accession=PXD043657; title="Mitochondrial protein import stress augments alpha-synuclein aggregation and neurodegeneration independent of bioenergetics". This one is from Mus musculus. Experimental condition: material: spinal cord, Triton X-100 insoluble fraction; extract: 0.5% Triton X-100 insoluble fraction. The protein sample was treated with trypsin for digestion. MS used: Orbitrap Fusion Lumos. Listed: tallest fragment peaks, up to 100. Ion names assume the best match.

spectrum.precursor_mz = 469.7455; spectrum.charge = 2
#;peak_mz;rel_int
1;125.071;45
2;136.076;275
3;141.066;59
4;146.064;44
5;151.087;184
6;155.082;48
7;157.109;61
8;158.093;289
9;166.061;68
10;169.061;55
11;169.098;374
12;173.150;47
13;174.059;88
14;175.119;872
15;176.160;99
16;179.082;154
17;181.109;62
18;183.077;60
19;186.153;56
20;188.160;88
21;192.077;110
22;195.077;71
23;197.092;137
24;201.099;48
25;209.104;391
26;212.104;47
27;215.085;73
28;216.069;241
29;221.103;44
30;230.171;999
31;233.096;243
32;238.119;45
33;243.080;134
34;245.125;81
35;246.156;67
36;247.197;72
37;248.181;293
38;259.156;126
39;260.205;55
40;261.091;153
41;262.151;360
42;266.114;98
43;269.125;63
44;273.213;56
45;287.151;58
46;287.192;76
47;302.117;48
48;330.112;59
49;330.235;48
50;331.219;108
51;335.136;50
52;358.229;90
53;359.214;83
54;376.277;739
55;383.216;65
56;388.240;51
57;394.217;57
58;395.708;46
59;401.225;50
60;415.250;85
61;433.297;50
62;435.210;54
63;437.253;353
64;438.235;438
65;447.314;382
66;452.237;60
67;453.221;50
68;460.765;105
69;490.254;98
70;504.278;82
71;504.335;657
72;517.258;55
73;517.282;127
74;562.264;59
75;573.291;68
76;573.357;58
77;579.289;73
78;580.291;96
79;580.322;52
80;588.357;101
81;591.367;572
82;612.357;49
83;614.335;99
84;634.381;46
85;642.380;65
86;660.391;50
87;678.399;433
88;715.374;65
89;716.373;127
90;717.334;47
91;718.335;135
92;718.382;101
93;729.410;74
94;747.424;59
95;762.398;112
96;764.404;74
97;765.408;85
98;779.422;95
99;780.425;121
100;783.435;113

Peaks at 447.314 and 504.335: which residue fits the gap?
The peaks are 57.021 apart, matching glycine (G) with residue mass 57.021.

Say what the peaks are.
376.277 y1, 447.314 y2, 504.335 y3, 591.367 y4, 678.399 y5, 261.091 b2, 573.357 y4-H2O, 660.391 y5-H2O, 197.092 b2-CH4SO, 243.080 b2-H2O, 330.112 b3-H2O, 233.096 a2, 230.171 intact tag

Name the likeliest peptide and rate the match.
(+42.01)-M(+15.99)ASSGAK(+229.16)
Estimated confidence: 99%

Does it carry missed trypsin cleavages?
No.

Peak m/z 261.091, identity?
Peak at m/z 261.091, assigned b2: the first 2 residues (MA), charge 1+.

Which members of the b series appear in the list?
b2.

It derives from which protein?
Microtubule organization protein AKNA (Akna, Q80VW7), residues 1 to 7.